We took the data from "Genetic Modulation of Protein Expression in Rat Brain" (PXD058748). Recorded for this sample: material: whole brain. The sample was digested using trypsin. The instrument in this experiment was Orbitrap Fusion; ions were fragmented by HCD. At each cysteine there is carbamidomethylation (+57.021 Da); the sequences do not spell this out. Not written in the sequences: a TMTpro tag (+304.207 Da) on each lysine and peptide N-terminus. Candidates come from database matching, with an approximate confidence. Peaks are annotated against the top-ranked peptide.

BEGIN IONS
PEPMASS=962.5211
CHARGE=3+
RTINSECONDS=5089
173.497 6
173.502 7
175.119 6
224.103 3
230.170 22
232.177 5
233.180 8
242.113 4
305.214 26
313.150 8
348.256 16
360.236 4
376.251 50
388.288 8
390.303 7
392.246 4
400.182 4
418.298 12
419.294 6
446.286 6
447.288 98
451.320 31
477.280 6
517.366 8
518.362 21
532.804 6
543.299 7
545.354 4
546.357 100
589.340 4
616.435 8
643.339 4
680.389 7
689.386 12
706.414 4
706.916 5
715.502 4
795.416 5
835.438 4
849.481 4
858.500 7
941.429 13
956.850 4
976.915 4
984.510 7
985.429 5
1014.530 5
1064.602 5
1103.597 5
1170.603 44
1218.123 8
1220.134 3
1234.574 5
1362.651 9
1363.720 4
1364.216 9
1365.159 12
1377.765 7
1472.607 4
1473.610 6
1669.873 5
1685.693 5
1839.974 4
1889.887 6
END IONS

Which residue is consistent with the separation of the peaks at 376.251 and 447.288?
gap=71.037; residue=alanine (A); residue mass=71.037

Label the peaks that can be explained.
224.103 [PSG-H2O internal], 242.113 [PSG internal], 305.214 [tag ion], 313.150 [PSGA internal], 348.256 [a1], 376.251 [b1], 400.182 [PSGAS internal], 419.294 [a2], 447.288 [b2], 451.320 [y1], 518.362 [a3], 532.804 [y6++], 546.357 [b3], 680.389 [y3], 689.386 [y9++], 795.416 [y4], 835.438 [y11++], 858.500 [b7], 956.850 [precursor-NH3+++], 1014.530 [y15++], 1064.602 [y6], 1103.597 [b10], 1170.603 [y19++], 1218.123 [b21++], 1220.134 [y20++], 1377.765 [y9], 1669.873 [y11], 1839.974 [y13]

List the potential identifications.
AAVPSGASTGIYEALELRDNDK [very strong]